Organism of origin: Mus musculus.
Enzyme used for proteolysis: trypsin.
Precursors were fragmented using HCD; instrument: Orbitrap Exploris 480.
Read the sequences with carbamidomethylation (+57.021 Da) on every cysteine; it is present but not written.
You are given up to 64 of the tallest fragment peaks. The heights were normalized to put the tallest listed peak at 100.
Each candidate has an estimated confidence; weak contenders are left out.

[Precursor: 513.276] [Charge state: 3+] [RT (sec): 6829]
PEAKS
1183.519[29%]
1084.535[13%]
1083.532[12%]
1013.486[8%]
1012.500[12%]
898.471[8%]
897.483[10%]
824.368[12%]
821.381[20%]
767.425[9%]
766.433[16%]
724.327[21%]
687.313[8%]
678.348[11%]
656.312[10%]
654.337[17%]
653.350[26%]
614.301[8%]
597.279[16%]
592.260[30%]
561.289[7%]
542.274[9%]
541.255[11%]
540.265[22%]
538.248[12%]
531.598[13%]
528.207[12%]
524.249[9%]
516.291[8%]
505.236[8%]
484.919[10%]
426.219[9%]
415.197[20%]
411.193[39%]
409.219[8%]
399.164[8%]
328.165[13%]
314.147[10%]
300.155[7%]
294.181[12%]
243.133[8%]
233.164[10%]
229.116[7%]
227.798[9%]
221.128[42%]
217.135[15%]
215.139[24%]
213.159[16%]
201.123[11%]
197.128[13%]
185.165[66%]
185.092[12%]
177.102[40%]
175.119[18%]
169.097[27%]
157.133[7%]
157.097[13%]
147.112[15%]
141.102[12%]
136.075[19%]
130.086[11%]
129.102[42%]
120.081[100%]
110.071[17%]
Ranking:
#1 LVQ(deam)LADMLLNHNR, probability 90%
#2 LVQLADMLLNHNR via the M+1 peak, probability 5%
Either deamidation, or the instrument picked a heavier isotope.
Modifications: deamidation on Q3
Formula: C66H112N20O20S
Theoretical neutral mass: 1536.8082 Da
Intensity explained: 25%
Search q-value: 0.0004
From protein: Myb-binding protein 1A (Mybbp1a, Q7TPV4)
Location: 543-555
Species: Mus musculus
Order taken from the database: L1-V2, Q3-L4, H11-N12
Peaks accounted for under the best match: {"110.071": "H immonium", "175.119": "y1", "185.165": "a2", "213.159": "b2", "300.155": "internal LAD", "426.219": "y3", "540.265": "y4", "542.274": "y9 2+", "653.350": "y5", "654.337": "y11-H2O 2+", "766.433": "y6", "897.483": "y7", "1012.500": "y8", "1083.532": "y9", "1084.535": "y9 isotope"}